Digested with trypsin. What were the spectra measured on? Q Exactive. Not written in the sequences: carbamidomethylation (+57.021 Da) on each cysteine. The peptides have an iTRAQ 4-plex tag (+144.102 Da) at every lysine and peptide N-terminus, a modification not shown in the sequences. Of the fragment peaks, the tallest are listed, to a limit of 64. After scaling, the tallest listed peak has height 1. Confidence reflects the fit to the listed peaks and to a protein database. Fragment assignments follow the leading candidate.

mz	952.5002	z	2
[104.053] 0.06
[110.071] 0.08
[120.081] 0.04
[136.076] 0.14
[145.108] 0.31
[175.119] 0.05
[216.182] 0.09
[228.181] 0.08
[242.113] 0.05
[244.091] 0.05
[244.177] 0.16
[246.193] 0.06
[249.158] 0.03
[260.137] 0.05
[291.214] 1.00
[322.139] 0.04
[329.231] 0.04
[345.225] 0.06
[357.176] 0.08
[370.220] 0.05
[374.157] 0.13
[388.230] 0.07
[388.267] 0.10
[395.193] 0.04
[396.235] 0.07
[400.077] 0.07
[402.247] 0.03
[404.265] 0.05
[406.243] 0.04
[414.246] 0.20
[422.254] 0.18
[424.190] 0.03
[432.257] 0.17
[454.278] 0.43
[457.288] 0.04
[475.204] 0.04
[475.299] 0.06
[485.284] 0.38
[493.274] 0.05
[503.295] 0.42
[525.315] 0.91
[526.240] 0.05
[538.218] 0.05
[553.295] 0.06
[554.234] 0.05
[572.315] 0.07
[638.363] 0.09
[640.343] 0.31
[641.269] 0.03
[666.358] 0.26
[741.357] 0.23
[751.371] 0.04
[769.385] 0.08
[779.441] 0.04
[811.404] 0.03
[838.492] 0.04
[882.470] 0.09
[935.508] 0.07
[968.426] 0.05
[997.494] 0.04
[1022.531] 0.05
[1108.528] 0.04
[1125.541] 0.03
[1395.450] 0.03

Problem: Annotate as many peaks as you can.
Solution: [(291.214, "y1 +K"), (454.278, "y2 +Y"), (525.315, "y3 +A"), (640.343, "y4 +N(+0.98)"), (769.385, "y5 +E"), (882.470, "y6 +I"), (997.494, "y7 +D"), (244.177, "b1 +V"), (345.225, "b2 +T"), (432.257, "b3 +S"), (503.295, "b4 +A"), (666.358, "b5 +Y"), (779.441, "b6 +L"), (1022.531, "b8 +QD"), (751.371, "y5-H2O"), (1108.528, "y8-NH3"), (414.246, "b3-H2O"), (485.284, "b4-H2O"), (216.182, "a1"), (404.265, "a3"), (475.299, "a4"), (638.363, "a5"), (244.091, "int(QD)"), (322.139, "int(SAY)"), (357.176, "int(LQD)"), (136.076, "imm. Y"), (145.108, "cleaved tag")]

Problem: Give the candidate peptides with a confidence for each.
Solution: VTSAYLQDIEN(+0.98)AYK
P(correct): 0.99
Other contenders: nothing close

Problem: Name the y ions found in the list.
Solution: y1, y2, y3, y4, y5, y6 and y7.

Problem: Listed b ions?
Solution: b1, b2, b3, b4, b5, b6 and b8.